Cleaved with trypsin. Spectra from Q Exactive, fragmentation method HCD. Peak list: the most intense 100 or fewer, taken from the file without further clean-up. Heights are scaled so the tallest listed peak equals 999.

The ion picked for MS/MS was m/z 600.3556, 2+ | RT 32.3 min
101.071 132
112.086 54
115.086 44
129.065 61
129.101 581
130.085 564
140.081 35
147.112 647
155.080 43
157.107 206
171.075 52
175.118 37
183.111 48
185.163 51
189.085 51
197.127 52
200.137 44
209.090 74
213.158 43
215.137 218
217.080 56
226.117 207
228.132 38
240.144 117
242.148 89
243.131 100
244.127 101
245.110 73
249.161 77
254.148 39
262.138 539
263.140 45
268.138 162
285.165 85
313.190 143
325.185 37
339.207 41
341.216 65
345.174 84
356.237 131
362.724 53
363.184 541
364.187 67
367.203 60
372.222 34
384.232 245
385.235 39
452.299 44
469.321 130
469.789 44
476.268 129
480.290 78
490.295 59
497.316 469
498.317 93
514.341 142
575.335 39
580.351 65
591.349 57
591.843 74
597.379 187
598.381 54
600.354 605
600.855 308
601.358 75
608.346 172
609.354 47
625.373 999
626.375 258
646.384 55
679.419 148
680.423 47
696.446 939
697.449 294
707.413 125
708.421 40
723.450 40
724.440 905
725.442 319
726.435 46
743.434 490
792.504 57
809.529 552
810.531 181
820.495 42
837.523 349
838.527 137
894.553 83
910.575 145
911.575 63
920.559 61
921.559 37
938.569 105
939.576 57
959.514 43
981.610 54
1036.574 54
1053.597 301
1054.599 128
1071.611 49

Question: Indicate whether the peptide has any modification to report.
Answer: The answer is no.

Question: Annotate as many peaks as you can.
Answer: 101.071 (imm Q) | 112.086 (imm R-17) | 129.101 (y1-18) | 130.085 (y1-17) | 147.112 (y1) | 185.163 (internal-VL-28) | 189.085 (internal-TD-28) | 197.127 (internal-IT-18) | 200.137 (internal-QV-28) | 213.158 (internal-VL) | 215.137 (internal-IT) | 217.080 (internal-TD) | 228.132 (internal-QV) | 242.148 (internal-LQ) | 244.127 (y2-18) | 245.110 (y2-17) | 262.138 (y2) | 263.140 (y2 isotope) | 268.138 (b2-17) | 285.165 (b2) | 313.190 (b5^2) | 341.216 (internal-QVL) | 345.174 (y3-18) | 356.237 (a3) | 362.724 (b6^2) | 363.184 (y3) | 364.187 (y3 isotope) | 367.203 (b3-17) | 384.232 (b3) | 385.235 (b3 isotope) | 469.321 (a4) | 469.789 (b8^2) | 476.268 (y4) | 480.290 (b4-17) | 497.316 (b4) | 498.317 (b4 isotope) | 575.335 (y5) | 591.349 (parent-18^2) | 591.843 (parent-17^2) | 597.379 (a5) | 598.381 (a5 isotope) | 600.354 (parent^2) | 600.855 (parent^2 isotope) | 601.358 (parent^2 2nd isotope) | 608.346 (b5-17) | 609.354 (b5-17 isotope) | 625.373 (b5) | 626.375 (b5 isotope) | 696.446 (a6) | 697.449 (a6 isotope) | 707.413 (b6-17) | 708.421 (b6-17 isotope) | 724.440 (b6) | 725.442 (b6 isotope) | 809.529 (a7) | 810.531 (a7 isotope) | 820.495 (b7-17) | 837.523 (b7) | 838.527 (b7 isotope) | 910.575 (a8) | 911.575 (a8 isotope) | 920.559 (b8-18) | 921.559 (b8-18 isotope) | 938.569 (b8) | 939.576 (b8 isotope) | 1036.574 (b9-17) | 1053.597 (b9) | 1054.599 (b9 isotope)

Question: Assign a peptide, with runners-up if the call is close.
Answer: RQVLQVITDK - high, 99%

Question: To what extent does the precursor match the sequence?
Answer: We calculate m/z 600.3590, so the error is -5.6 ppm.

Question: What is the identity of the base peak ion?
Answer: The m/z 625.373 peak is b5, meaning the first 5 residues (RQVLQ), charge 1+.

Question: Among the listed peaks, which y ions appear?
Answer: y1, y2, y3, y4 and y5.